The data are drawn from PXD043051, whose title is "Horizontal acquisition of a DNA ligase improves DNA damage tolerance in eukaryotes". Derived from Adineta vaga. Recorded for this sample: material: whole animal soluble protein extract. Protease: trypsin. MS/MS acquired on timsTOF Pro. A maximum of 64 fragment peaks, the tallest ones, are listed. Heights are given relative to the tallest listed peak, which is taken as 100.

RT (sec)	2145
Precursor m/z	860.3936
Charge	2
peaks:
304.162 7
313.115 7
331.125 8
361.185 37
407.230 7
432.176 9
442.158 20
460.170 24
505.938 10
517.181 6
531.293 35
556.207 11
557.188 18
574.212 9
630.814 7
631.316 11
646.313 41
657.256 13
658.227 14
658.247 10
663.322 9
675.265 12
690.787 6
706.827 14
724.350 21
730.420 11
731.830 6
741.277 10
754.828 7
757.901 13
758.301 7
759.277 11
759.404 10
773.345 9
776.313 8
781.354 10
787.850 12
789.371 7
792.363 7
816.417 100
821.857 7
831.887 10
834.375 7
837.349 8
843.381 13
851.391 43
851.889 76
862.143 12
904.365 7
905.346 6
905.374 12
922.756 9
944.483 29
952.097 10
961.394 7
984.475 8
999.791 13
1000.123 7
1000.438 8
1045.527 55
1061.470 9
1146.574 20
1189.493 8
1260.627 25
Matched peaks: y2 +ER at 304.162 | y3 +G at 361.185 | y5 +GL at 531.293 | y6 +D at 646.313 | y7 +L at 759.404 | y8 +G at 816.417 | y9 +Q at 944.483 | y10 +T at 1045.527 | y11 +T at 1146.574 | y12 +N at 1260.627 | y12++ at 630.814 | y15++ +DGE at 781.354 | y16++ +T at 831.887 | b4 at 331.125 | b5 +E at 460.170 | b6 +N at 574.212 | b7 +T at 675.265 | b8 +T at 776.313 | b9 +Q at 904.365 | b10 +G at 961.394 | b12 +LD at 1189.493 | b4-H2O at 313.115 | b5-H2O at 442.158 | b6-H2O at 556.207 | b6-NH3 at 557.188 | b7-H2O at 657.256 | b7-NH3 at 658.227 | b8-H2O at 758.301 | b8-NH3 at 759.277 | a5 at 432.176 | p-H2O++ at 851.391 | p-NH3++ at 851.889 | y12++ isotope at 631.316
Possible peptides:
1. GTDGENTTQGLDGLGER | very strong
Calculated mass: 1718.7707 Da; Error: +1.1 ppm; Share of listed intensity explained: 71%; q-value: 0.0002